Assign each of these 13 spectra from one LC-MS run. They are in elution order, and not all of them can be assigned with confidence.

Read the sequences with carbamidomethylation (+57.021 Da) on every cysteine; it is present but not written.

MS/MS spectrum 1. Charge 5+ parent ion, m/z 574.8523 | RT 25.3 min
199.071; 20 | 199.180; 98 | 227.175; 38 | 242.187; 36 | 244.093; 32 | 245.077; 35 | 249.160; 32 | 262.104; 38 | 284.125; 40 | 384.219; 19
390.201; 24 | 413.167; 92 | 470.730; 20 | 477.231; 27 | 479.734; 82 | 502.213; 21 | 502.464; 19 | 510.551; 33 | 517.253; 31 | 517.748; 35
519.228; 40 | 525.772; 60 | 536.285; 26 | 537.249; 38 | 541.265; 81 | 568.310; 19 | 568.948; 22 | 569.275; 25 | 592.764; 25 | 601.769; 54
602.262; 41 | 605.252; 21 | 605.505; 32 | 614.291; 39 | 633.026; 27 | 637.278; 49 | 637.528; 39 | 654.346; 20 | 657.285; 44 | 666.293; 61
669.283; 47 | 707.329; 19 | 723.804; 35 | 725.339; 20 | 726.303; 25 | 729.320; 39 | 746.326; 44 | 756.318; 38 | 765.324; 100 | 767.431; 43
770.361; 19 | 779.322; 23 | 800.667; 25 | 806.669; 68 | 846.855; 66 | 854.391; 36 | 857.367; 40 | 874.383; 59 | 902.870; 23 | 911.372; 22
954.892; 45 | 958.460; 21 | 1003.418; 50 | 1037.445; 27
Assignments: a2+ (199.180), b2+ (227.175), int. LK (242.187), y2-H2O+ (244.093), y2-NH3+ (245.077), y2+ (262.104), int. PGE (284.125), b7++ (384.219), y3+ (390.201), int. PGEE (413.167), y8-H2O++ (470.730), y4+ (477.231), y8++ (479.734), y9++ (537.249), y10-H2O++ (592.764), y10++ (601.769), y5+ (614.291), y11-H2O++ (657.285), y11++ (666.293), y12++ (723.804), y6+ (729.320), y13-H3PO4++ (765.324), b7+ (767.431), y14-H3PO4++ (846.855), y15-H3PO4++ (911.372), y16-H3PO4++ (954.892), y8+ (958.460), y17-H3PO4++ (1003.418)
Leading candidate: LLKPGEEPSEYT[Phospho]DEEDTKDHSKQD, very likely, 90%

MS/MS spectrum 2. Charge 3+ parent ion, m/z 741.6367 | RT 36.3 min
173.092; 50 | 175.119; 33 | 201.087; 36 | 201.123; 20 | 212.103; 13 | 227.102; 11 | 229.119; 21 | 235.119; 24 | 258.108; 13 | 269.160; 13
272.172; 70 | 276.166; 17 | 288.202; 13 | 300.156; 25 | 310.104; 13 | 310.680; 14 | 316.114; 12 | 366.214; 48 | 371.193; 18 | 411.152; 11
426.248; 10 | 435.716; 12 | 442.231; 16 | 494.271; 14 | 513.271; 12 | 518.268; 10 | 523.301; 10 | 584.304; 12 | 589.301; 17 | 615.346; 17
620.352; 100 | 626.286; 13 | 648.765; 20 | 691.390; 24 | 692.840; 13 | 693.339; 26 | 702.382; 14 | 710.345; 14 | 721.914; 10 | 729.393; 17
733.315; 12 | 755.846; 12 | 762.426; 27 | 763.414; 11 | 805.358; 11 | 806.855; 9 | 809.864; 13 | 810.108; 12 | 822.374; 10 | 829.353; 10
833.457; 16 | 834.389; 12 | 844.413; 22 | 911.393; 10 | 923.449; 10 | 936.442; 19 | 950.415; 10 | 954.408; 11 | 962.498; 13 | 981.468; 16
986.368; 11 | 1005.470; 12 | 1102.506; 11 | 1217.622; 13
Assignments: a2+ (173.092), b2+ (201.087), int. EGA (258.108), y2+ (269.160), b3+ (316.114), y3+ (366.214), y5+ (494.271), y7+ (710.345), y15++ (829.353), y9+ (936.442), y17++ (954.408), y10-H3PO4+ (1005.470)
Leading candidate: AEDSYTSQHTS[Phospho]PESEGAPHL, likely, 80%; something else, long shot, 20%

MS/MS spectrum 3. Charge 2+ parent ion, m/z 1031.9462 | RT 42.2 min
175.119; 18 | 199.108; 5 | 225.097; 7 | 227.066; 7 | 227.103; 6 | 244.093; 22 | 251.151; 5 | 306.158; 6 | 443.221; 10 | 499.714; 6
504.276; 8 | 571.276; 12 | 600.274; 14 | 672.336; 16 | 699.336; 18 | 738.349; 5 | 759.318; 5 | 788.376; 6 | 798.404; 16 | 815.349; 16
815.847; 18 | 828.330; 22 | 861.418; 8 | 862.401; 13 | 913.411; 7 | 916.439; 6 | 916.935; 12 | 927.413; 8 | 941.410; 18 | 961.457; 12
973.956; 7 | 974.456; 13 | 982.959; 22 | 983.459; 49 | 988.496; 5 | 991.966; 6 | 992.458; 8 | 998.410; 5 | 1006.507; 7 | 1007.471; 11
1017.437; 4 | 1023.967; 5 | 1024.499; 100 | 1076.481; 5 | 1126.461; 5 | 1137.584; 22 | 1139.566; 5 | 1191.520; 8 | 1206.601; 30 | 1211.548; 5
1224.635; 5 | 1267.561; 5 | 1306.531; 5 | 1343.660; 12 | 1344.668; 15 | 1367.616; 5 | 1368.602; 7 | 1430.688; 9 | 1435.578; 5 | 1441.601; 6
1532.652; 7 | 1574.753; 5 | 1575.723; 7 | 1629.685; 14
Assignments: y1+ (175.119), int. PE-CO (199.108), int. SH (225.097), b2-NH3+ (227.066), int. PE (227.103), b2+ (244.093), y2+ (306.158), y3+ (443.221), y4+ (571.276), y11-H3PO4++ (672.336), y5+ (699.336), y6+ (798.404), b8-H3PO4+ (828.330), y15-H3PO4++ (861.418), b9-H3PO4+ (941.410), prec-H3PO4++ (982.959), prec-H3PO4++ M+1 (983.459), y8-NH3+ (1007.471), y8+ (1024.499), y9+ (1137.584), y10-H3PO4+ (1206.601), y11-H3PO4+ (1343.660), y11-H3PO4+ M+1 (1344.668), y12-H3PO4+ (1430.688), y14-H3PO4+ (1574.753)
Leading candidate: DQFGSSHS[Phospho]LPEVQQHMR, near certain, 98%

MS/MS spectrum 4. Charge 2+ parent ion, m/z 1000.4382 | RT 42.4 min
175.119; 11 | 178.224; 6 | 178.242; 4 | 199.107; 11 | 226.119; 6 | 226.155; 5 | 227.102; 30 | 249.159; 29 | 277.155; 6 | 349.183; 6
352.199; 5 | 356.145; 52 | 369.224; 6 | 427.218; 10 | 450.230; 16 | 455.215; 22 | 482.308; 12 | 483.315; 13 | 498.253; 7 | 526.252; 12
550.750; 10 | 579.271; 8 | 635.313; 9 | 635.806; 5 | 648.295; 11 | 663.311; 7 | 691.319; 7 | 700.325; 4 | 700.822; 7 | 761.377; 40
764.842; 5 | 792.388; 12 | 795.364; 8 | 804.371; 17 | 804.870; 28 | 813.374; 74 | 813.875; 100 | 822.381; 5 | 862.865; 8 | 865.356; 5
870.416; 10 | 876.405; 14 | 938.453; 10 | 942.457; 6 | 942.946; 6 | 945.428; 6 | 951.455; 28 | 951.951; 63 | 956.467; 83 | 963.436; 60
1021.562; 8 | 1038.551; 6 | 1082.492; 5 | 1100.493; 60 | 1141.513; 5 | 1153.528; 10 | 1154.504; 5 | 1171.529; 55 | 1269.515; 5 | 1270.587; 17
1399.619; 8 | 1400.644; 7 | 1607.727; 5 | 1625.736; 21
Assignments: y1+ (175.119), int. PE-CO (199.107), int. PE (227.102), a2+ (249.159), b2+ (277.155), y3+ (349.183), int. PEE (356.145), y4+ (450.230), int. PEEV (455.215), int. PEEVA (526.252), y10-H3PO4++ (550.750), y5+ (579.271), y12-H3PO4++ (635.806), y6-H3PO4+ (648.295), int. PEEVAH (663.311), y13-H3PO4++ (700.325), y13-H3PO4++ M+1 (700.822), y7-H3PO4+ (761.377), y14-H3PO4++ (764.842), y15-H3PO4++ (813.374), y15-H3PO4++ M+1 (813.875), y8-H3PO4+ (876.405), prec-H3PO4++ (951.455), y9-H3PO4+ (963.436), y10-H3PO4+ (1100.493), b10+ (1141.513), y11-H3PO4+ (1171.529), y11+ (1269.515), y12-H3PO4+ (1270.587), y15-H3PO4+ (1625.736)
Leading candidate: YLPEEVAHSDIS[Phospho]ETSSR, near certain, 99%

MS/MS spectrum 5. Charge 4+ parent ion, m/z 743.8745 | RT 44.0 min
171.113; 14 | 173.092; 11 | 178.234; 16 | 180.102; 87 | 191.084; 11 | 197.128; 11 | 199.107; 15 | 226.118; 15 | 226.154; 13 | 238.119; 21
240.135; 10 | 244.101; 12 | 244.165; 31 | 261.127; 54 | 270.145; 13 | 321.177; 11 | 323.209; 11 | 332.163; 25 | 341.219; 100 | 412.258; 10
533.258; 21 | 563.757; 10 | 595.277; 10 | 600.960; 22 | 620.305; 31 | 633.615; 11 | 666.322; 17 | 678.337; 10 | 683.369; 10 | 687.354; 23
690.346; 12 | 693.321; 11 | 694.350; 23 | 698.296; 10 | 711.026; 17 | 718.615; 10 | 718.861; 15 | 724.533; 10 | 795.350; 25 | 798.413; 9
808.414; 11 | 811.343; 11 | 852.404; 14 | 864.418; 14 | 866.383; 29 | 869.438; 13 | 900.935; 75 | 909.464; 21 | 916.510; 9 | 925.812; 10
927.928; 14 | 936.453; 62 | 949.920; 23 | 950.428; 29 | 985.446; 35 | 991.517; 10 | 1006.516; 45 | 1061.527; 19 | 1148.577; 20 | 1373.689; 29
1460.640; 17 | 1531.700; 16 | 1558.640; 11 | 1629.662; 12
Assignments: a2+ (171.113), b2+ (199.107), b3+ (270.145), y3+ (321.177), y5+ (533.258), y13-H2O++ (678.337), y13++ (687.354), y25++++ (694.350), y26++++ (718.615), y26++++ M+1 (718.861), y22+++ (808.414), y11+ (1148.577), y13+ (1373.689)
Leading candidate: TPALS[Phospho]PQRPLTTQQPQSGTLKEPDSSK, likely, 75%; TPALSPQRPLT[Phospho]TQQPQSGTLKEPDSSK, long shot, 10%; TPALSPQRPLTT[Phospho]QQPQSGTLKEPDSSK, long shot, 5%
Positional isomers that this scan does not fully resolve.

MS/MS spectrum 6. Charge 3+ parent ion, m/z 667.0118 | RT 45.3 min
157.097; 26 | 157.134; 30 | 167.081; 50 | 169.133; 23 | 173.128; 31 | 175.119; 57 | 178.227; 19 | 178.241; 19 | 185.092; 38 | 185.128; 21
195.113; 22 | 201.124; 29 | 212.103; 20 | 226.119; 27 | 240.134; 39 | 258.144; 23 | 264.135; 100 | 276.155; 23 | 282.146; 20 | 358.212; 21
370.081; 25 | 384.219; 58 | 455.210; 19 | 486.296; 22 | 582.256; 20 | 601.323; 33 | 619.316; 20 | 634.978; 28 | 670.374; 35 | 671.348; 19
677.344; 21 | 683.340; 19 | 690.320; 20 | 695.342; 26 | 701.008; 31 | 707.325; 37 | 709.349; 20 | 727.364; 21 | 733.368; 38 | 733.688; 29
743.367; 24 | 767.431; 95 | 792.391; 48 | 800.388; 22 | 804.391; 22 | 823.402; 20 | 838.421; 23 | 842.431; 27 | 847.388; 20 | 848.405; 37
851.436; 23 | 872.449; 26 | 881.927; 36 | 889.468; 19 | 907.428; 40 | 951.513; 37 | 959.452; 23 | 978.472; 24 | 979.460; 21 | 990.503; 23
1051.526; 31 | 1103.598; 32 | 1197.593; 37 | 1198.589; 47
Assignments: a2+ (173.128), b2+ (201.124), y2-H2O+ (258.144), int. PSP-H2O (264.135), y2+ (276.155), int. PSP (282.146), y7++ (384.219), y4+ (486.296), y6+ (670.374), y7+ (767.431), y16-H2O++ (842.431), b8+ (848.405), y16++ (851.436), y9+ (951.513)
Leading candidate: LSPAKS[Phospho]PSLSPSPPSPIEK, toss-up, 40%; LSPAKSPSLS[Phospho]PSPPSPIEK, long shot, 25%; LSPAKSPS[Phospho]LSPSPPSPIEK, long shot, 15%; something else, long shot, 20%
Positional isomers that this scan does not fully resolve.

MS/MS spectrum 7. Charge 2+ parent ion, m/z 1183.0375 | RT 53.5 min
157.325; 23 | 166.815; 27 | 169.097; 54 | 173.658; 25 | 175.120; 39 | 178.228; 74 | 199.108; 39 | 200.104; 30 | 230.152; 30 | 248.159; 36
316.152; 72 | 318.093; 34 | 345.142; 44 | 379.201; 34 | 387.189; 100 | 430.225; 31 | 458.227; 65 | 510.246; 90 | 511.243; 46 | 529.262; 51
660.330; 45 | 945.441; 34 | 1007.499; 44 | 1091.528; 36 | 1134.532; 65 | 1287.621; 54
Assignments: int. AQ (200.104), y2-H2O+ (230.152), y2+ (248.159), b3+ (316.152), y3+ (379.201), b4+ (387.189), b5+ (458.227), y4+ (510.246), b6-H2O+ (511.243), b6+ (529.262), y9-H3PO4+ (1007.499)
Leading candidate: SDIAAAQQSGMSLSNS[Phospho]KVMMTK, likely, 70%; SDIAAAQQSGMSLS[Phospho]NSKVMMTK, long shot, 15%; something else, long shot, 15%
Positional isomers that this scan does not fully resolve.

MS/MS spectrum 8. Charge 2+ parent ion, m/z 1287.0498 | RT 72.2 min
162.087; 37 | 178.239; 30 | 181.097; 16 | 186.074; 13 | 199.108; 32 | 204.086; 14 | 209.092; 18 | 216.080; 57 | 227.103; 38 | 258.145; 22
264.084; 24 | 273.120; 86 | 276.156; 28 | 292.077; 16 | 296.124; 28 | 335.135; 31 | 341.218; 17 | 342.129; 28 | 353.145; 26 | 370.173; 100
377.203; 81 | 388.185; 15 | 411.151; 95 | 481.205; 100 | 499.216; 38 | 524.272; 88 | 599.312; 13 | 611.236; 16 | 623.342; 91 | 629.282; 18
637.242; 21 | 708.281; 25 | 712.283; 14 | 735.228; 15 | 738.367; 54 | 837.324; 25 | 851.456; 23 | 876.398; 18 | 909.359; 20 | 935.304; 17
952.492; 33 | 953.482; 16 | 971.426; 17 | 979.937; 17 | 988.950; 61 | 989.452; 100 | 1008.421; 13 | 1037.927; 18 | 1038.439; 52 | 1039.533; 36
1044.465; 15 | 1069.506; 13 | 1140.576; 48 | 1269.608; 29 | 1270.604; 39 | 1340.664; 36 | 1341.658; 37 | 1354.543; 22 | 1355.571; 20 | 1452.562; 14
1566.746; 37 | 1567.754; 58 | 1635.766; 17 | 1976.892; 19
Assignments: a2+ (199.108), b2-H2O+ (209.092), b2+ (227.103), y2-H2O+ (258.145), int. SGQ (273.120), y2+ (276.156), b3-H2O+ (296.124), int. PED (342.129), b4-H2O+ (353.145), int. PSGQ (370.173), y3+ (377.203), b5-H2O+ (481.205), b5+ (499.216), y4+ (524.272), y5+ (623.342), b7-NH3+ (708.281), int. PEDS[Phospho]PE (735.228), y6+ (738.367), y7+ (851.456), b9-H3PO4+ (909.359), y8+ (952.492), y18-H3PO4++ (988.950), y18-H3PO4++ M+1 (989.452), y18++ (1037.927), y9+ (1039.533), y10+ (1140.576), y11+ (1269.608), y11+ M+1 (1270.604), y12+ (1340.664), y12+ M+1 (1341.658), y14+ (1566.746), y14+ M+1 (1567.754), y15-H3PO4+ (1635.766), y18-H3PO4+ (1976.892)
Leading candidate: EPSGQPEDS[Phospho]PEAETSTLDVFTEK, near certain, 99%

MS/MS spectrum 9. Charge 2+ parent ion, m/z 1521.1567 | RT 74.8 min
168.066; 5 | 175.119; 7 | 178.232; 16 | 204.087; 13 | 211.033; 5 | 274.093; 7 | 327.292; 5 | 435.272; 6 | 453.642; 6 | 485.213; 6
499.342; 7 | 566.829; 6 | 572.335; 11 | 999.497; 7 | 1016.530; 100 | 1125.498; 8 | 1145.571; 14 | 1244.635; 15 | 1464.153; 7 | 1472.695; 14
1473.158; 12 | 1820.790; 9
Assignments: y1+ (175.119), y3+ (435.272), int. PSYH (485.213), y4+ (572.335), y8-NH3+ (999.497), y8+ (1016.530), y9+ (1145.571), y10+ (1244.635)
Leading candidate: AGS[Phospho]PLCNSNLQDSEEDVEPPSYHLFR, long shot, 35%; AGSPLCNSNLQDS[Phospho]EEDVEPPSYHLFR, long shot, 15%; AGSPLCNS[Phospho]NLQDSEEDVEPPSYHLFR, long shot, 10%; something else, toss-up, 40%
Positional isomers that this scan does not fully resolve.

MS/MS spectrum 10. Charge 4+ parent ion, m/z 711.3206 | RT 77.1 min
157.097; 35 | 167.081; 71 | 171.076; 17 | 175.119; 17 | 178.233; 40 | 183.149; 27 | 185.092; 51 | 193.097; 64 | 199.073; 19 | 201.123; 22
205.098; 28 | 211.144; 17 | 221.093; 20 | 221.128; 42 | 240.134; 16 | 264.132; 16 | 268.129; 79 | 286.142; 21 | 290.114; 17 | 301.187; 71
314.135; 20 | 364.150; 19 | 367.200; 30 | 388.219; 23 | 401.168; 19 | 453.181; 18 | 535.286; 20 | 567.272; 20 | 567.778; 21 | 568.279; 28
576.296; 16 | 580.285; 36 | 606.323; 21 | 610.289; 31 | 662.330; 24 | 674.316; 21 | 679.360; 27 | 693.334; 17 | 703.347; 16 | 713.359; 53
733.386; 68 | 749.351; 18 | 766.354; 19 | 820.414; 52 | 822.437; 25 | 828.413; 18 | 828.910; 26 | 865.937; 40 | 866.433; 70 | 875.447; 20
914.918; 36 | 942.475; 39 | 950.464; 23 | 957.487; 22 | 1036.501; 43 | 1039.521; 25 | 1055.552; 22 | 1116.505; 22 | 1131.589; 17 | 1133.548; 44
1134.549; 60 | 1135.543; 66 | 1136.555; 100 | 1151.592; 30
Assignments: a2+ (193.097), b2+ (221.093), int. PST-H2O (268.129), int. PST (286.142), b3-H2O+ (290.114), y3+ (301.187), int. PSE (314.135), y7++ (367.200), y4+ (388.219), int. PSES (401.168), b4-H2O+ (453.181), y5+ (535.286), y11++ (567.272), y11++ M+1 (567.778), y11++ M+2 (568.279), y7+ (733.386), y8+ (820.414), y10+ (1036.501), y11-NH3+ (1116.505), y11+ (1133.548), y11+ M+1 (1134.549), y11+ M+2 (1135.543)
Leading candidate: GYSYFTGSS[Phospho]PPLSPSTPSESPTFSPGK, long shot, 25%; GYS[Phospho]YFTGSSPPLSPSTPSESPTFSPGK, long shot, 20%; GYSYFTGSSPPLS[Phospho]PSTPSESPTFSPGK, long shot, 20%; GYSYFTGS[Phospho]SPPLSPSTPSESPTFSPGK, long shot, 5%; something else, long shot, 30%
Positional isomers that this scan does not fully resolve.

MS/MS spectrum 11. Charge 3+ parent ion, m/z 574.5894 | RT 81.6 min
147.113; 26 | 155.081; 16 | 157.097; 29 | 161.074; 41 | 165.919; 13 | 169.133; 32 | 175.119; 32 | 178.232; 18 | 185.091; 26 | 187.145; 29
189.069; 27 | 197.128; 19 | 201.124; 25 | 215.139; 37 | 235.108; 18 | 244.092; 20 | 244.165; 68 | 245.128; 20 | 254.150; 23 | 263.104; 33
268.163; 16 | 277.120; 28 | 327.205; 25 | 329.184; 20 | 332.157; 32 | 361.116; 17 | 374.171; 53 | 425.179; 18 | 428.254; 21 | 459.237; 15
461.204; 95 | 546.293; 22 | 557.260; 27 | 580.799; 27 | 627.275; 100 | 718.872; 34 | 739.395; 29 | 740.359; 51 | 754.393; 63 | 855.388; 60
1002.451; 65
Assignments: y1+ (147.113), a2+ (161.074), b2+ (189.069), y2+ (244.165), int. GPV (254.150), y3-H3PO4+ (327.205), y3+ (425.179), y4-H3PO4+ (428.254), y5+ (627.275), y6+ (740.359), y7+ (855.388), y8+ (1002.451)
Leading candidate: GMYDGPVFDLTTT[Phospho]PK, near certain, 98%

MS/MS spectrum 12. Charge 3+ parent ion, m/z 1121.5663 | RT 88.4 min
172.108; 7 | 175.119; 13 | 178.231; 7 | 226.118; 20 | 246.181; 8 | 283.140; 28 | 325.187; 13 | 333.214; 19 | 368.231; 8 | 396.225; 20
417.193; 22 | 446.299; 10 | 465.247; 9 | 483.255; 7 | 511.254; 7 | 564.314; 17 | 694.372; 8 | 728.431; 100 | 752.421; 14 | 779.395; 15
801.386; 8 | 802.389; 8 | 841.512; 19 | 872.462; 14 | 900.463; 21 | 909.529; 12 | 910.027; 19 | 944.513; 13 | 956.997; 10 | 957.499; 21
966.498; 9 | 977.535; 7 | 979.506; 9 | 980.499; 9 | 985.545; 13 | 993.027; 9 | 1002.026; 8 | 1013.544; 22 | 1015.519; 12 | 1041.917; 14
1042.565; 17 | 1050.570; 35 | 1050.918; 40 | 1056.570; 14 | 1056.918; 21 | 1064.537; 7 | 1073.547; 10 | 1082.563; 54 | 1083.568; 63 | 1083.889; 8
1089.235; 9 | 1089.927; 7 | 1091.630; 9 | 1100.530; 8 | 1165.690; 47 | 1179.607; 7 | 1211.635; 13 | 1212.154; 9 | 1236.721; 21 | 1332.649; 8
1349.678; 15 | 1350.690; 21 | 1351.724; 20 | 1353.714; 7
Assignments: int. PQ (226.118), y2+ (246.181), int. PGQ (283.140), int. PQV (325.187), y3+ (333.214), int. APQV (396.225), b3+ (417.193), y4+ (446.299), int. PGQLS (483.255), y7+ (728.431), b7+ (801.386), b7+ M+1 (802.389), y8+ (841.512), a8+ (872.462), b8+ (900.463), y18++ (909.529), y18++ M+1 (910.027), a9+ (985.545), y19++ (993.027), b9+ (1013.544), b10-H3PO4+ (1082.563), y21-NH3++ (1083.568), y11+ (1165.690), b11-H3PO4+ (1179.607), y12+ (1236.721)
Leading candidate: MERPSISVIS[Phospho]PTS[Phospho]PGALKDAPQVLPGQLSVK, very likely, 95%

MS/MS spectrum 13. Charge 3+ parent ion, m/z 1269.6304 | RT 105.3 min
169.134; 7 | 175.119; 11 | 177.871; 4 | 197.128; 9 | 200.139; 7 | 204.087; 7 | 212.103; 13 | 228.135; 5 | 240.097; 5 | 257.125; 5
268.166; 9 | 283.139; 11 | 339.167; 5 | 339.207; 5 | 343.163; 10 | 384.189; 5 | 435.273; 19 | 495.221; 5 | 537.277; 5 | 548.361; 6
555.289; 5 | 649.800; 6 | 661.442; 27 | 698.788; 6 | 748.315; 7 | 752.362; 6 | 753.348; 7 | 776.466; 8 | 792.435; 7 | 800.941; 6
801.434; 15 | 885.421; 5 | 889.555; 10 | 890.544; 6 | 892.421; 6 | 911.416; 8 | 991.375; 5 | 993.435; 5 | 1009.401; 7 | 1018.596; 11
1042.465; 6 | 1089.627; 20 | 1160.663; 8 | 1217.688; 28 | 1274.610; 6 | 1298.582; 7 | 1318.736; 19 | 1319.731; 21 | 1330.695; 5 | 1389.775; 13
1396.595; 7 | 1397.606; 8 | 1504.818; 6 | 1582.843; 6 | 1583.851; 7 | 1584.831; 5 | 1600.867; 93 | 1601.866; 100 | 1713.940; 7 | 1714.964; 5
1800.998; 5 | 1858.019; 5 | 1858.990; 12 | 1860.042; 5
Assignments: a2+ (169.134), y1+ (175.119), b2+ (197.128), int. QV-CO (200.139), int. PN (212.103), int. QV (228.135), int. QQ (257.125), b3+ (268.166), int. PNA (283.139), b4+ (339.207), int. LDN (343.163), int. PNAT (384.189), y3+ (435.273), b6-NH3+ (537.277), y4+ (548.361), y5+ (661.442), b8-H2O+ (752.362), b8-NH3+ (753.348), y6+ (776.466), y15-NH3++ (792.435), y15++ (800.941), y7+ (889.555), b10-NH3+ (991.375), y8+ (1018.596), y9+ (1089.627), y10+ (1160.663), y11+ (1217.688), y12+ (1318.736), y12+ M+1 (1319.731), y13+ (1389.775), y15-H2O+ (1582.843), y15-NH3+ (1583.851), y15+ (1600.867), y15+ M+1 (1601.866), y16+ (1713.940), y17+ (1800.998), y18+ (1858.019)
Leading candidate: PVAATNSES[Phospho]AMQQVLDNLGSLPNATGAAELDLIFLR, toss-up, 40%; PVAATNS[Phospho]ESAMQQVLDNLGSLPNATGAAELDLIFLR, long shot, 35%; PVAAT[Phospho]NSESAMQQVLDNLGSLPNATGAAELDLIFLR, long shot, 20%
Positional isomers that this scan does not fully resolve.

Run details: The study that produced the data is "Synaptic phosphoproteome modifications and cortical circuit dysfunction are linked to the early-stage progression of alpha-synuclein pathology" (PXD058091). Derived from Mus musculus. Sample details: strain: C57; material: sensorimotor cortex homogenate; treatment: monomeric alpha-synuclein (control); time: 3 months post-injection; extract: phosphopeptide enrichment (PolyMAC). Proteolysis was carried out with trypsin. The mass spectrometer used was Orbitrap Fusion Lumos, with HCD as the fragmentation method.